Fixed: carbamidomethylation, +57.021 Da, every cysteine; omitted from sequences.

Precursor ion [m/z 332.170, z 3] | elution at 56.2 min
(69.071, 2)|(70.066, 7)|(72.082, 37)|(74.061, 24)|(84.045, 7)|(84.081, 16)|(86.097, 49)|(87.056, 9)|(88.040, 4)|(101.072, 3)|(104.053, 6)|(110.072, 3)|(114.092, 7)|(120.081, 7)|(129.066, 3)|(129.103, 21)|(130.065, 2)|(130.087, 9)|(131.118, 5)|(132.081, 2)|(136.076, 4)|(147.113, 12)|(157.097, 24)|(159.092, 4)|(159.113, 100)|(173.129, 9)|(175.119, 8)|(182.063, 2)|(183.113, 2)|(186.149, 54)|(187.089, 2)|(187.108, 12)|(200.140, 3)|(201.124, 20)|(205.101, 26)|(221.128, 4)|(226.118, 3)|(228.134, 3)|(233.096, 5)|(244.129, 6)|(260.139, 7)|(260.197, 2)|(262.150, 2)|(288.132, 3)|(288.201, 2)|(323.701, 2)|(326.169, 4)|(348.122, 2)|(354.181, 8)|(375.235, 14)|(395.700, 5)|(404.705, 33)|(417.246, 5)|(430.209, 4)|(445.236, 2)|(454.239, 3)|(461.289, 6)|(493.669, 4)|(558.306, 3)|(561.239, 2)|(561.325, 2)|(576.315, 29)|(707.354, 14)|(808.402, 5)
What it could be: {"SVTMDKWK": "90%"}
PTMs: none | Formula: C44H71N11O13S | Monoisotopic mass: 993.4954 Da | Explained intensity: 62% | Bond coverage: 6 of 7 | Precursor neutral mass: 993.488 Da | Residues whose order the peaks leave open: K6-W7
Identified fragments:
159.113  a2
72.082  Imm-V
404.705  y6++
576.315  y4
205.101  int(TM-CO)
74.061  y1++
129.103  y1-H2O
201.124  int(VT)
84.081  Imm-K-NH3
707.354  y5
147.113  y1
187.108  b2
173.129  int(VT-CO)
130.087  y1-NH3
354.181  y5++
104.053  Imm-M
461.289  y3
244.129  int(DK)
233.096  int(TM)
808.402  y6
395.700  y6-H2O++
159.092  Imm-W
430.209  int(DKW)
88.040  Imm-D
326.169  precursor-H2O+++
454.239  y7++
558.306  y4-H2O
183.113  int(VT-H2O)
348.122  int(TMD)
445.236  y7-H2O++

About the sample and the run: Material from Homo sapiens was analysed. Recorded for this sample: material: glioblastoma cell line cells. The data were collected using HCD fragmentation.